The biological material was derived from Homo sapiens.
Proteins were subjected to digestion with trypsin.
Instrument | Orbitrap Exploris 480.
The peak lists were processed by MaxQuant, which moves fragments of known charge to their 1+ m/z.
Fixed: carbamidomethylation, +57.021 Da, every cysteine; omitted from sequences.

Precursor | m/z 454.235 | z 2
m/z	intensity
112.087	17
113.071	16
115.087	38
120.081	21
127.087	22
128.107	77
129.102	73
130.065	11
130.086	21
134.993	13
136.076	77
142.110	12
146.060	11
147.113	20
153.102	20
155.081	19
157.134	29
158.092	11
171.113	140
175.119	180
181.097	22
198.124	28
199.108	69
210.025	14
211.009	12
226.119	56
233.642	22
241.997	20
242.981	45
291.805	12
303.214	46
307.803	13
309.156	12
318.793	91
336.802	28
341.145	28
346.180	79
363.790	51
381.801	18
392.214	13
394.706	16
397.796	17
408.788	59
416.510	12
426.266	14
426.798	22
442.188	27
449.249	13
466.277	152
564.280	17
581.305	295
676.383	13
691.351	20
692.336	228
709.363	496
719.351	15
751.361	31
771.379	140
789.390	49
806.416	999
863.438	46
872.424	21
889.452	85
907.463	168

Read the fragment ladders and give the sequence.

The uncharged mass of the precursor at m/z 454.235 (2+) is 906.455 Da.

The y ladder begins at 19.018 (water plus a proton) and is read from the C-terminus:
y1 175.119: +156.101 = R
y2 303.214: +128.095 = K
y3 466.277: +163.063 = Y
y4 581.305: +115.028 = D
y5 709.363: +128.058 = Q
y6 806.416: +97.053 = P
Mass difference, last y ion to MH+: 101.05 = T

Assigned peptide TPQDYKR, theoretical mass 906.456 Da.

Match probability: 99%
Annotation:
imm. R-NH3 112.087
imm. Y 136.076
y_1-NH3+ 158.092
a_2+ 171.113
y_1+ 175.119
b_2-H2O+ 181.097
int. PQ-CO 198.124
b_2+ 199.108
int. PQ 226.119
y_2+ 303.214
b_3-H2O+ 309.156
int. PQD 341.145
y_5-H2O++ 346.180
y_6-H2O++ 394.706
y_3-NH3+ 449.249
y_3+ 466.277
y_4-NH3+ 564.280
y_4+ 581.305
y_5-H2O+ 691.351
y_5-NH3+ 692.336
y_5+ 709.363
y_6-NH3+ 789.390
y_6+ 806.416
precursor+ 907.463